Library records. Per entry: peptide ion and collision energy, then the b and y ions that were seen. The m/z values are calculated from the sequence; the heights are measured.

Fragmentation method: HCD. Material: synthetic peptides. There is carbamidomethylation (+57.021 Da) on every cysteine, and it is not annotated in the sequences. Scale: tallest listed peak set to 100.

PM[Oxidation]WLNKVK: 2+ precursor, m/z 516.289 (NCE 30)
787.4825,100 <y6>
245.0954,72 <b2>
147.1128,54 <y1>
246.1812,26 <y2>
934.5179,26 <y7>
467.7626,23 <y7^2>
601.4032,23 <y5>
786.3967,19 <b6>
431.1747,18 <b3>
488.3191,18 <y4>
443.2362,17 <b7^2>
885.4651,17 <b7>
544.2588,16 <b4>
658.3018,12 <b5>
394.2449,8 <y6^2>
374.2762,7 <y3>

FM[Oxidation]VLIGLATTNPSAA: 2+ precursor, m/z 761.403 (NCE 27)
345.1768,100 <y4>
507.2636,37 <b4>
394.1795,26 <b3>
295.1111,25 <b2>
861.4903,24 <b8>
732.3522,20 <y8>
790.4532,20 <b7>
902.4578,18 <y10>
620.3477,17 <b5>
161.0921,16 <y2>
677.3691,14 <b6>
459.2198,10 <y5>
1015.5419,10 <y11>
1177.6285,10 <b11>
661.3151,9 <y7>

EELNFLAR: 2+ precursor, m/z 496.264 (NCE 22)
246.1561,100 <y2>
620.3515,92 <y5>
506.3085,91 <y4>
359.2401,90 <y3>
733.4355,60 <y6>
259.0925,43 <b2>
367.2214,36 <y6^2>
175.1190,25 <y1>
310.6794,8 <y5^2>
372.1765,6 <b3>
486.2195,3 <b4>
633.2878,3 <b5>
862.4781,2 <y7>
431.7427,1 <y7^2>

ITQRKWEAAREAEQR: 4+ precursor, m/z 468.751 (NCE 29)
586.9713,100 <y14^3>
553.2888,32 <y13^3>
530.2625,8 <y9^2>
465.7412,7 <y8^2>
303.1775,6 <y2>
623.3022,4 <y10^2>
215.1390,2 <b2>
407.2401,2 <b6^2>
510.6026,2 <y12^3>
523.9426,2 <b13^3>
627.3937,2 <b5>

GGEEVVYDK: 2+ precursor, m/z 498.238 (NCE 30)
425.2031,100 <y3>
524.2715,99 <y4>
623.3399,73 <y5>
752.3825,69 <y6>
262.1397,50 <y2>
115.0502,40 <b2>
244.0928,36 <b3>
373.1354,27 <b4>
147.1128,19 <y1>
881.4251,15 <y7>
472.2038,14 <b5>
571.2722,5 <b6>
262.6394,1 <y4^2>